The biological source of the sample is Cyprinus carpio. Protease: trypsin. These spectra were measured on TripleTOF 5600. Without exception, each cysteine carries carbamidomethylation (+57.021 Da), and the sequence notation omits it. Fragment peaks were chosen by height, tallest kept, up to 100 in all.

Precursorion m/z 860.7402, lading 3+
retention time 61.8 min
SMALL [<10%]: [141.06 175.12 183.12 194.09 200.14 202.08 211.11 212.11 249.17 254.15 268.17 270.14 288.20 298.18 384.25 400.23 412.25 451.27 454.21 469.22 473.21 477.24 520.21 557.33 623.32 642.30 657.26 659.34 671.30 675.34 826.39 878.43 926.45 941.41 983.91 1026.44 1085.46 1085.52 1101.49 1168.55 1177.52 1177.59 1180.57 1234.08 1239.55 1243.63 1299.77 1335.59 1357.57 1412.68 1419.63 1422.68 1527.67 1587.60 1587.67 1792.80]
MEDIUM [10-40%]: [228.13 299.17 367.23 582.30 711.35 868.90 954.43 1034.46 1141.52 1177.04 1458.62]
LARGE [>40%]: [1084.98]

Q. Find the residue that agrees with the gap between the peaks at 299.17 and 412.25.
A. The difference is 113.08, which corresponds to leucine or isoleucine (L/I), residue mass 113.08.

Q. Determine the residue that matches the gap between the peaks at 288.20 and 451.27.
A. A difference of 163.07 is observed; it matches tyrosine (Y), residue mass 163.06.

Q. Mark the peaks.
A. y1 175.12; a2 200.14; b2-NH3 211.11; b2 228.13; y2 288.20; b3 299.17; b4 412.25; y3 451.27; y4 582.30; y5 711.35; b8-H2O 826.39; y14^2+ 868.90; y7 954.43; y16^2+ 983.91; y17^2+ 1034.46; y18^2+ 1084.98; y8 1101.49; y19^2+ 1141.52; y20-NH3^2+ 1168.55; y20^2+ 1177.04; y21^2+ 1234.08; y10 1335.59

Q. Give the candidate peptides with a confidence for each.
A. LNAITTDDTGRSYAFQDEMYIR [very strong]